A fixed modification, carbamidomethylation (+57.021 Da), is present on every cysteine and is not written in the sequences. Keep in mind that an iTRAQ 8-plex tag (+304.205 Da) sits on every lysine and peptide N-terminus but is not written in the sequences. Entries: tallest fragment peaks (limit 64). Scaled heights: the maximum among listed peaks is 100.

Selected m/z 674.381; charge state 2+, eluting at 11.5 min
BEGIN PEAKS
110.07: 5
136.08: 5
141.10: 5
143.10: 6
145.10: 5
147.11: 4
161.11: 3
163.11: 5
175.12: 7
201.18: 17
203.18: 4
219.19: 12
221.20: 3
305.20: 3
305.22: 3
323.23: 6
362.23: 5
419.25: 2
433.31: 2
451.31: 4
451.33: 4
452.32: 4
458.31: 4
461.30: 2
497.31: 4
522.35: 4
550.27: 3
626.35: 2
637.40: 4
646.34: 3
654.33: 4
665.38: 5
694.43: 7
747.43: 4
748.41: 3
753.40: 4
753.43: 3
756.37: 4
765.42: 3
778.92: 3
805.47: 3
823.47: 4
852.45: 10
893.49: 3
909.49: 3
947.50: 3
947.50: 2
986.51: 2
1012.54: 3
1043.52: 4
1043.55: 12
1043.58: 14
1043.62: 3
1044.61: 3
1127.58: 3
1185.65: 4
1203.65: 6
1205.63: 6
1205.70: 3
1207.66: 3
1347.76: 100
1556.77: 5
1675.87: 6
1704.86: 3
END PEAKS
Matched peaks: 175.12 (y1), 458.31 (y4), 694.43 (y6), 823.47 (y7), 986.51 (y8), 362.23 (b1), 654.33 (b3), 753.40 (b4), 947.50 (b6), 805.47 (y7-18), 497.31 (a2), 626.35 (a3), 665.38 (p-18(2+)), 1347.76 (p), 110.07 (imm. H), 136.08 (imm. Y)
What it could be:
- GYEVHGLIR [0.99]
Modifications: only the fixed ones | Theoretical neutral mass: 1346.7613 Da | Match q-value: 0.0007 | Stretches of unproven order: none

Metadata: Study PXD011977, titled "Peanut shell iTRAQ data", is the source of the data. Biological source: Arachis hypogaea. Conditions of this sample: run type: fraction series; material: shell; extract: high-pH reversed-phase peptide fraction; itraq channels: mixed treatment conditions. Digest: trypsin. Which instrument? TripleTOF 5600.